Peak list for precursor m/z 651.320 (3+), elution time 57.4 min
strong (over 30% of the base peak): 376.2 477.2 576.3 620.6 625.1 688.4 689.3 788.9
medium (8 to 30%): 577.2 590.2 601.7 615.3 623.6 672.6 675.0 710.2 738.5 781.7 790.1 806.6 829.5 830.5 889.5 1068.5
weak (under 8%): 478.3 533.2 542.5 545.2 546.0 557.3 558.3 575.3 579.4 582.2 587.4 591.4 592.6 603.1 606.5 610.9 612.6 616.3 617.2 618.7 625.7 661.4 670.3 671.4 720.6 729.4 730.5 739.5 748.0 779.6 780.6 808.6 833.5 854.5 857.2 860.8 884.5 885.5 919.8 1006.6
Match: LMDQSLPVYDDVVTGSGR (secure, 99%)
PTMs: none
Formula: C83H134N22O30S
Theoretical neutral mass: 1950.9357 Da
Neutral mass: 1950.938 Da
Order taken from the database: L1-M2, D3-S5, P7-V8, Y9-V12, G15-G17
Fragment assignments: 376.2 -> y4, 477.2 -> y5, 576.3 -> y6, 1068.5 -> y10, 854.5 -> y16++, 575.3 -> b5, 688.4 -> b6, 884.5 -> b8, 738.5 -> b13++, 788.9 -> b14++, 889.5 -> b17++, 670.3 -> b6-H2O, 478.3 -> y5 isotope, 577.2 -> y6 isotope

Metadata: This sample is of Trypanosoma cruzi Dm28c origin. Sample details: strain: Dm28c; genotype: wild type. Digestion was done with trypsin. What were the spectra measured on? LTQ Orbitrap XL ETD. Fragment masses are of low resolution, good to about 0.5 m/z.